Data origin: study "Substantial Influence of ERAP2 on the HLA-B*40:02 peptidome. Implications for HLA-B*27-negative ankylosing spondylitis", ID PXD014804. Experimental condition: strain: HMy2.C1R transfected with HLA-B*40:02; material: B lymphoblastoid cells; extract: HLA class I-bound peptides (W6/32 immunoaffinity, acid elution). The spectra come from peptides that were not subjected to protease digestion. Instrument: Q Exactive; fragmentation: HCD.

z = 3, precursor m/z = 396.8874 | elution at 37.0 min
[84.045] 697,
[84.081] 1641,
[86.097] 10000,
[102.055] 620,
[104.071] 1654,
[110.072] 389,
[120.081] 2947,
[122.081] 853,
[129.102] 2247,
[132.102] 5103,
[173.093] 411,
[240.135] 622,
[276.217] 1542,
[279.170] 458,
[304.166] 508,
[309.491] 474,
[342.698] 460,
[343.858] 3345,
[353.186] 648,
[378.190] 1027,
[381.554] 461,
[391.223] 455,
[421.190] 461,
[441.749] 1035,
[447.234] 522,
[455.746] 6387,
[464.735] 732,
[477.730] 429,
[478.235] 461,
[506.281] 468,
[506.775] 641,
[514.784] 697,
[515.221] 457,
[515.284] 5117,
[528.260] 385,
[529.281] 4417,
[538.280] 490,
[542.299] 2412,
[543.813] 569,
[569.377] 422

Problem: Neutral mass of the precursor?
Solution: (m/z − 1.00728) × 3 = 1187.640 Da.

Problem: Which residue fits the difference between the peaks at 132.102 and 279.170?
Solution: gap=147.068; residue=phenylalanine (F); residue mass=147.068

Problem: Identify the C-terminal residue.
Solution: Leucine or isoleucine, symbol L/I.

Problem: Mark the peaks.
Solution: immonium L/I 86.10, b7++ 455.75, y1 132.10, b8++ 529.28, immonium F 120.08, immonium K-NH3 84.08, immonium E-H2O 84.05, immonium E 102.06, b7-NH3++ 447.23, b5++ 342.70, y2 279.17, b6++ 391.22

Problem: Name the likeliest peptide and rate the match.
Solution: REKNRPEFL (0.99)

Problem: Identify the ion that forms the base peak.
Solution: It is immonium L/I at m/z 86.097: the immonium ion of leucine or isoleucine.

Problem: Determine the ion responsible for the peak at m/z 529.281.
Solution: At m/z 529.281 the ion is b8++, which denotes the first 8 residues (REKNRPEF), charge 2+.